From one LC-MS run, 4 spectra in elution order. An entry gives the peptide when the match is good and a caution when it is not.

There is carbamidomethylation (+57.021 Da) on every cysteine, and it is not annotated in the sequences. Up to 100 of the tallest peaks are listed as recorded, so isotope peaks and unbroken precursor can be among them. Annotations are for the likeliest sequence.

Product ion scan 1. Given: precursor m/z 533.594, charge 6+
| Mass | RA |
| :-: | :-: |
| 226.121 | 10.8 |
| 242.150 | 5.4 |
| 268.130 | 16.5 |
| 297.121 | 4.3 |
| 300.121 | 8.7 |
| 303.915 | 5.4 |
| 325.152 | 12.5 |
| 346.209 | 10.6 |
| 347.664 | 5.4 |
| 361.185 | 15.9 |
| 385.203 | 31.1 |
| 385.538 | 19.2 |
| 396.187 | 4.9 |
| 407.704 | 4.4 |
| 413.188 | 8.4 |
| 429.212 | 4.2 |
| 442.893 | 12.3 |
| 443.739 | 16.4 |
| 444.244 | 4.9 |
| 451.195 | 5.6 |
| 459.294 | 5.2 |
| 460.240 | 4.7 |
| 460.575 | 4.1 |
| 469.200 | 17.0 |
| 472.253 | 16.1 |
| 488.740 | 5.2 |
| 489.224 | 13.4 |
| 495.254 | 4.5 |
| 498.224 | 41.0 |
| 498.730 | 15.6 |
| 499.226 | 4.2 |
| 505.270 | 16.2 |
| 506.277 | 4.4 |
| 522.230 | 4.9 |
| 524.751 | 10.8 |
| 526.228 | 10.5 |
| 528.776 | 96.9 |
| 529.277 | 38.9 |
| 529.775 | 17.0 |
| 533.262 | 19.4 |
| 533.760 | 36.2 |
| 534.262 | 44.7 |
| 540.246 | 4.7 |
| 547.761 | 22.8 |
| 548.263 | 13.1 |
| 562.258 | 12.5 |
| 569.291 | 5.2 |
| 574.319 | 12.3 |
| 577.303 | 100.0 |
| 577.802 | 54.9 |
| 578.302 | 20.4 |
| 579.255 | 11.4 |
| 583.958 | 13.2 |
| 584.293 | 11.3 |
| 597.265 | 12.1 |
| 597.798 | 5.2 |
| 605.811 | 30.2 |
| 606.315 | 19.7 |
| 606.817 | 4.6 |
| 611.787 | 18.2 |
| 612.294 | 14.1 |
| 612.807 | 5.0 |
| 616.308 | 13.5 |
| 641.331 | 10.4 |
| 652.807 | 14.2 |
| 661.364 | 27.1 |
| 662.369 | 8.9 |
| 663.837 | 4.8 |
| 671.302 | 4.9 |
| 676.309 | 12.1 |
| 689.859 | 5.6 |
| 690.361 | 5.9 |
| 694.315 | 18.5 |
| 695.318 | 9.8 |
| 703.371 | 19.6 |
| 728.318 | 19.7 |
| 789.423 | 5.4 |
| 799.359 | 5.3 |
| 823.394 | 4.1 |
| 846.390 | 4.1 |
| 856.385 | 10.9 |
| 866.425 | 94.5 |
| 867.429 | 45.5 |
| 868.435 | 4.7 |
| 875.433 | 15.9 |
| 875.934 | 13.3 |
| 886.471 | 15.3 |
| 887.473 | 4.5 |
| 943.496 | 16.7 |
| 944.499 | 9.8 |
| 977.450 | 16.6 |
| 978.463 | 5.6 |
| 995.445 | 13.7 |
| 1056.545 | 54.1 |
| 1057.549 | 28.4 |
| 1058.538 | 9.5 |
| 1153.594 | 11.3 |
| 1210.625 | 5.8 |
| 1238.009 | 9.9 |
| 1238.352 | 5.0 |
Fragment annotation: none
Peptide call: no peptide assigned
Observed mass: 3195.520 Da

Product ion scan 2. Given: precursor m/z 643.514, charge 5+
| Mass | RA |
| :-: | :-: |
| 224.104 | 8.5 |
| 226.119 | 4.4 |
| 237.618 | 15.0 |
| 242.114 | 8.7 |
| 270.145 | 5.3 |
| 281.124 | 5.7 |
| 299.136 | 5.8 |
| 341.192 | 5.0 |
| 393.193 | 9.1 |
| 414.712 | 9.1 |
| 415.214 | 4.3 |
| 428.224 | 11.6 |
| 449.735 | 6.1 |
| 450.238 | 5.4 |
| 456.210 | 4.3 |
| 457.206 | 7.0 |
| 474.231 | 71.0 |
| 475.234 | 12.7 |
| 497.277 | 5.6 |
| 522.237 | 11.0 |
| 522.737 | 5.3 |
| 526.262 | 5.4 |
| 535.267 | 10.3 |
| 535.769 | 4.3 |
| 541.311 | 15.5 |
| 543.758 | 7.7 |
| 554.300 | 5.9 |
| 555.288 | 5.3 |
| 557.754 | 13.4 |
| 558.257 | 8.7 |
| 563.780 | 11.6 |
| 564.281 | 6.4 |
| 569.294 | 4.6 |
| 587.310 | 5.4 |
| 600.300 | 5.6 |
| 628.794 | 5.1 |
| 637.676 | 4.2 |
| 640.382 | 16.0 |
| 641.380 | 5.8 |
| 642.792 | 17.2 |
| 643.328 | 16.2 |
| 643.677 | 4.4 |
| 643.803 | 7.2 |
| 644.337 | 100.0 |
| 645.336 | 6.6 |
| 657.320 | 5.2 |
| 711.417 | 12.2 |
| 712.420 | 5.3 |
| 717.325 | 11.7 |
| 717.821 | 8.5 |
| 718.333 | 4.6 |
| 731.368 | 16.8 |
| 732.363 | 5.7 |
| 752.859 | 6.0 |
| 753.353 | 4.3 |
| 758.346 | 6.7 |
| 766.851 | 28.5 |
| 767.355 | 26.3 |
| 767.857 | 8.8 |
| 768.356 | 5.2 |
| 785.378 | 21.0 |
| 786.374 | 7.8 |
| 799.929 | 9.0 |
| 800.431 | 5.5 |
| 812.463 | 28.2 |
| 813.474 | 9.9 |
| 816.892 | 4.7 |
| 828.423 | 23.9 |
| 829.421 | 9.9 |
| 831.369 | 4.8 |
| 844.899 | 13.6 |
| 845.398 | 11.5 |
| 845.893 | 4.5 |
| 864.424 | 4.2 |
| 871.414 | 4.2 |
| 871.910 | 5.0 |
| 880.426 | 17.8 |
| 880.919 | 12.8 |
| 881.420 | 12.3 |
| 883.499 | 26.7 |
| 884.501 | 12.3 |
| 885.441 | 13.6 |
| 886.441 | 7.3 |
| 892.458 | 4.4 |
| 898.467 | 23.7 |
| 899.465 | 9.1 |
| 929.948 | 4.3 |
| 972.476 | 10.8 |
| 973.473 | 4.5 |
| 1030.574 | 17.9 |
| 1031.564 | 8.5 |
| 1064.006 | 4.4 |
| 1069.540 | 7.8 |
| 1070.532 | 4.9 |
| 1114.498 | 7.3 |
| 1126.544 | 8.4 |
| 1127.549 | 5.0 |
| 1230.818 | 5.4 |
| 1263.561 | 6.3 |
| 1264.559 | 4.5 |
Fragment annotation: b3-H2O at 224.10 | int AGP at 226.12 | y4++ at 237.62 | b3 at 242.11 | int P[Oxidation]GV at 270.15 | b4-H2O at 281.12 | b4 at 299.14 | y8++ at 414.71 | y8++ iso1 at 415.21 | y4-NH3 at 457.21 | y4 at 474.23 | y4 iso1 at 475.23 | y11-H2O++ at 526.26 | y11++ at 535.27 | y11++ iso1 at 535.77 | y12++ at 563.78 | y12++ iso1 at 564.28 | y5 at 587.31 | b16++ at 717.33 | b16++ iso1 at 717.82 | y7 at 731.37 | b17-NH3++ at 758.35 | b17++ at 766.85 | b17++ iso1 at 767.36 | b17++ iso2 at 767.86 | b17++ iso3 at 768.36 | y8 at 828.42 | y8 iso1 at 829.42 | b19++ at 844.90 | b19++ iso1 at 845.40 | b19++ iso2 at 845.89 | b20-H2O++ at 871.41 | b20-NH3++ at 871.91 | b20++ at 880.43 | y9 at 885.44 | y9 iso1 at 886.44 | b21++ at 929.95 | y10 at 972.48 | y10 iso1 at 973.47 | b25-H2O++ at 1064.01 | y11 at 1069.54 | y12 at 1126.54 | y12 iso1 at 1127.55 | b14 at 1263.56 | b14 iso1 at 1264.56
Peptide call: GPSGPP[Oxidation]GPDGNKGEP[Oxidation]GVVGAVGTAGPSGPSGLP[Oxidation]GER - 70%
Observed mass: 3212.534 Da

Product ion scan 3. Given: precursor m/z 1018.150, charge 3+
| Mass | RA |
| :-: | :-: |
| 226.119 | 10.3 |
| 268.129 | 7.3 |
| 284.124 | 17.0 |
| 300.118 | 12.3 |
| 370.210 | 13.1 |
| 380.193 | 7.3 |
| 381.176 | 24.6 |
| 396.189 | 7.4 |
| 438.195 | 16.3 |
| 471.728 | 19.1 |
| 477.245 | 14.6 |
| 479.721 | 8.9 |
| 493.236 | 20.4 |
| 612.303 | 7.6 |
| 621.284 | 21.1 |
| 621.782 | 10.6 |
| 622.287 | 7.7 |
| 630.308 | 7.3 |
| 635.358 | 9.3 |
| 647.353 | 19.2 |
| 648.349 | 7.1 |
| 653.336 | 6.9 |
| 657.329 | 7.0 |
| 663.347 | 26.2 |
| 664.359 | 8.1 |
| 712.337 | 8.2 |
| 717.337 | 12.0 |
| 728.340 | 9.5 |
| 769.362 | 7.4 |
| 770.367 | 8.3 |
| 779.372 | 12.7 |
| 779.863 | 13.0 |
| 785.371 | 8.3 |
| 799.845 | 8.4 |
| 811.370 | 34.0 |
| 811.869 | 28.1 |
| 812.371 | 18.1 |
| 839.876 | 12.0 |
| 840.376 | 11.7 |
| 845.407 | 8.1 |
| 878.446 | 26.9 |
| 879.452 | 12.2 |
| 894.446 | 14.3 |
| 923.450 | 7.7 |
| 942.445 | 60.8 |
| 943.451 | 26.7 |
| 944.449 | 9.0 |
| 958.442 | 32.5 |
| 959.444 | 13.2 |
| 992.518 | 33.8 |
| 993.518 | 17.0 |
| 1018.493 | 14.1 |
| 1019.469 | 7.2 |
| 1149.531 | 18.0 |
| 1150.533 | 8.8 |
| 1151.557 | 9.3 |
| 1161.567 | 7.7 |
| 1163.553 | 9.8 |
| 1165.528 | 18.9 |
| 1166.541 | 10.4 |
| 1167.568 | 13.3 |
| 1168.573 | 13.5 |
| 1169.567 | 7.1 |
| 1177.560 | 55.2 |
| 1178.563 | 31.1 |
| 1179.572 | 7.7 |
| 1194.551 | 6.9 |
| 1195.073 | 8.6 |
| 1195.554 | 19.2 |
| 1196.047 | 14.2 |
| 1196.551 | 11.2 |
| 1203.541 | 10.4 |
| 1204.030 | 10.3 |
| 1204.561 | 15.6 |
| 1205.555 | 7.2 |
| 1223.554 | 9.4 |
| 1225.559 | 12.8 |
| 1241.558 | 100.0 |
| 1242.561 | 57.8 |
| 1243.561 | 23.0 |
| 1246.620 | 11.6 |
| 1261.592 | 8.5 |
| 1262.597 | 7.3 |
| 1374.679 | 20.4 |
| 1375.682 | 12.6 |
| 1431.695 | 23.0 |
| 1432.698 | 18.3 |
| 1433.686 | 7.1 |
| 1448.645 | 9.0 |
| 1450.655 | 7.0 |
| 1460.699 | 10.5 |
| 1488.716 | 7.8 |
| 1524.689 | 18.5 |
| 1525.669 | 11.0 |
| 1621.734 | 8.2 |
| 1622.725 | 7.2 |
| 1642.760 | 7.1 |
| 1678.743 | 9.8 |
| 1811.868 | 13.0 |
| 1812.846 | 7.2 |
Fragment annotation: int PGA at 226.12 | int P[Oxidation]GP at 268.13 | int PGE at 284.12 | int GEP[Oxidation] at 300.12 | int PGPQ at 380.19 | int PPGE at 381.18 | y10++ at 471.73 | int PPGAPG at 477.25 | y13++ at 621.28 | y13++ iso1 at 621.78 | y13++ iso2 at 622.29 | y6 at 630.31 | y7-CH4SO at 653.34 | b8 at 663.35 | y7 at 717.34 | y8-H2O at 770.37 | y17-CH4SO++ at 779.37 | y17++ at 811.37 | y17++ iso1 at 811.87 | y17++ iso2 at 812.37 | y18++ at 839.88 | y18++ iso1 at 840.38 | y9 at 845.41 | y10-CH4SO at 878.45 | y10-CH4SO iso1 at 879.45 | y10 at 942.45 | y10 iso1 at 943.45 | y10 iso2 at 944.45 | y25-CH4SO++ at 1163.55 | y13-CH4SO at 1177.56 | y13-CH4SO iso1 at 1178.56 | y13-CH4SO iso2 at 1179.57 | y25++ at 1195.55 | y25++ iso1 at 1196.05 | y25++ iso2 at 1196.55 | y13-H2O at 1223.55 | y13 at 1241.56 | y13 iso1 at 1242.56 | y13 iso2 at 1243.56 | b14 at 1246.62 | b15 at 1374.68 | b15 iso1 at 1375.68 | b16 at 1431.70 | b16 iso1 at 1432.70 | y16 at 1524.69 | y17 at 1621.73 | y17 iso1 at 1622.73 | y18 at 1678.74 | b20 at 1811.87
Peptide call: GLP[Oxidation]GPPGAPGPQGFQGPPGEP[Oxidation]GEPGASGPM[Oxidation]GPR - 25% / GLP[Oxidation]GPPGAPGPQGFQGPPGEPGEP[Oxidation]GASGPM[Oxidation]GPR - 5%
These differ only in where the modification sits.
Observed mass: 3051.428 Da

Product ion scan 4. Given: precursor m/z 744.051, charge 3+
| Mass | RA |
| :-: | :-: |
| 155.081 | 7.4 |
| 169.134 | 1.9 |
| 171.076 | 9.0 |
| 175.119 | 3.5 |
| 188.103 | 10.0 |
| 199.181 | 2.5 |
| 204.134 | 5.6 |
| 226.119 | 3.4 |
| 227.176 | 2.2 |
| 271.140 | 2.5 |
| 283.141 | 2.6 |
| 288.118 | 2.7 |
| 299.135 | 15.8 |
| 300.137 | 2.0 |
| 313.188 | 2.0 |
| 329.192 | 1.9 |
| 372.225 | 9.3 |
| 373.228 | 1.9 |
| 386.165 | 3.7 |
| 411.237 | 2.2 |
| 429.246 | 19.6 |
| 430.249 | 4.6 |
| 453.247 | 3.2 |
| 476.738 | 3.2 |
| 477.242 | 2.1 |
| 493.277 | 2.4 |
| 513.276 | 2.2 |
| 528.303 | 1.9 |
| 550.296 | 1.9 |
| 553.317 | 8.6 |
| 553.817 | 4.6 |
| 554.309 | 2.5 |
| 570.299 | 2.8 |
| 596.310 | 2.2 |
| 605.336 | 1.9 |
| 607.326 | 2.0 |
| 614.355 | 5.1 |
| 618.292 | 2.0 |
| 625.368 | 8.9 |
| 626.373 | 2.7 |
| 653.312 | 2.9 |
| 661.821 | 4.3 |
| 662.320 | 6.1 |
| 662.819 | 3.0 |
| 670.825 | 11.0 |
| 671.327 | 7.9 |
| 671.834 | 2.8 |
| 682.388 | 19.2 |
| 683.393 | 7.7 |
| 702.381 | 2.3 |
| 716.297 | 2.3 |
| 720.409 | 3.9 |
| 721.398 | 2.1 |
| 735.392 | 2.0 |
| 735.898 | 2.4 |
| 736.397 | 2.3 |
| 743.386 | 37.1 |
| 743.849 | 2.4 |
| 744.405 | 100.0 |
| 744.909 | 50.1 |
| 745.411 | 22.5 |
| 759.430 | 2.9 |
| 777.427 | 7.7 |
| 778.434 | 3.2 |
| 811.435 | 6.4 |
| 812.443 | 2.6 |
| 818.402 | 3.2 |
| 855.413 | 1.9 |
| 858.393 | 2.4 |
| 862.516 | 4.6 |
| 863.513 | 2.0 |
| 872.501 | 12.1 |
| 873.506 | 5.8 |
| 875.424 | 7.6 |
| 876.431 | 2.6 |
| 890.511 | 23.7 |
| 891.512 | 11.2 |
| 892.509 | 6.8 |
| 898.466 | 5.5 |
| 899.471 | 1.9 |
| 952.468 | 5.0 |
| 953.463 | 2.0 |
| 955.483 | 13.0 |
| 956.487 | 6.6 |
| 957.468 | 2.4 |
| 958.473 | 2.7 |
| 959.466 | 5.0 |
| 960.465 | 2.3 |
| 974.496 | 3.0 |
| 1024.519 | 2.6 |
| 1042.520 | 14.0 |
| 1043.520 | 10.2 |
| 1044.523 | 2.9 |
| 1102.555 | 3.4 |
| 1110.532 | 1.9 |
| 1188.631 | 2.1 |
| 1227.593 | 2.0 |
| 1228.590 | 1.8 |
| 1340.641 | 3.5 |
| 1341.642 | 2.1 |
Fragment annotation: b2 at 155.08 | int P[Oxidation]G at 171.08 | y2 at 204.13 | int GPA at 226.12 | int GPAG at 283.14 | int P[Oxidation]GQ at 299.14 | int P[Oxidation]GQ iso1 at 300.14 | y7++ at 313.19 | y4 at 372.23 | y4 iso1 at 373.23 | int P[Oxidation]GQS at 386.17 | y5 at 429.25 | y5 iso1 at 430.25 | int PAGGIG at 453.25 | b6 at 493.28 | b7 at 550.30 | b8 at 607.33 | y7 at 625.37 | y7 iso1 at 626.37 | y15-H2O++ at 661.82 | y15-NH3++ at 662.32 | y15-NH3++ iso1 at 662.82 | y15++ at 670.83 | y15++ iso1 at 671.33 | y15++ iso2 at 671.83 | y8 at 682.39 | y8 iso1 at 683.39 | b9 at 720.41 | b10 at 777.43 | b10 iso1 at 778.43 | y9 at 811.44 | y9 iso1 at 812.44 | a11 at 862.52 | a11 iso1 at 863.51 | b11-H2O at 872.50 | b11-H2O iso1 at 873.51 | b11 at 890.51 | b11 iso1 at 891.51 | b11 iso2 at 892.51 | y10 at 898.47 | y10 iso1 at 899.47 | y11 at 955.48 | y11 iso1 at 956.49 | y12 at 1042.52 | y12 iso1 at 1043.52 | y12 iso2 at 1044.52 | b14 at 1188.63 | y14 at 1227.59 | y14 iso1 at 1228.59 | y15 at 1340.64 | y15 iso1 at 1341.64
Peptide call: GPLGPAGGIGLP[Oxidation]GQSGSEGPVGPAGK - 90%
Monoisotopic mass: 2229.1390 Da
Bond coverage: 17 of 25
Protein match: Collagen alpha-3(V) chain (COL5A3, P25940)
Residues: 1013-1038
Observed mass: 2229.131 Da

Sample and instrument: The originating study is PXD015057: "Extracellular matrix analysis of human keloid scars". The specimen is from Homo sapiens. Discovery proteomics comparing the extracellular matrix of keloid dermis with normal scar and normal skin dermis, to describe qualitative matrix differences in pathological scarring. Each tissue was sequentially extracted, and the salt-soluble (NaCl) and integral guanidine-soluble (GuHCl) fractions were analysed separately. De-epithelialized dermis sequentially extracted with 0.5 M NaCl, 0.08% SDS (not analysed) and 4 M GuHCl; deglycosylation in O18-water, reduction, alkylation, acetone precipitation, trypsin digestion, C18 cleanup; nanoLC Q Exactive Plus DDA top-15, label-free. The sample: material: dermis (de-epithelialized skin); extract: 4 M guanidine hydrochloride (integral ECM fraction). The digestion used trypsin.